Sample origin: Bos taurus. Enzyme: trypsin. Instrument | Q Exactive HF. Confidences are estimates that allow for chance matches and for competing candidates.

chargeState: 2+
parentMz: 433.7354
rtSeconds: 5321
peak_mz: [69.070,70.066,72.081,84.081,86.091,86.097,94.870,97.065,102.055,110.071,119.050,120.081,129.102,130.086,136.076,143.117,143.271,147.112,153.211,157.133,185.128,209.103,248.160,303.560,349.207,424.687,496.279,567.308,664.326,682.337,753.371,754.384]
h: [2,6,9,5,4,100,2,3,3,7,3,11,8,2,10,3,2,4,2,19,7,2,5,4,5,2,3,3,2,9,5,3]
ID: IADAFTTK [secure]
Modified residues: none
Molecular formula: C39H63N9O13
Precursor error: +2.0 ppm
Share of listed intensity explained: 74%
Bond coverage: 7 of 7
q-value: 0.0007
Source protein: Phenazine biosynthesis-like domain-containing protein (PBLD, Q2HJF4)
Organism: Bos taurus
Precursor neutral mass: 865.456 Da
Identified fragments:
  84.08 imm K-NH3
  86.10 imm L/I
  120.08 imm F
  129.10 y1-H2O
  130.09 y1-NH3
  147.11 y1
  157.13 a2
  185.13 b2
  248.16 y2
  349.21 y3
  496.28 y4
  567.31 y5
  664.33 y6-H2O
  682.34 y6
  753.37 y7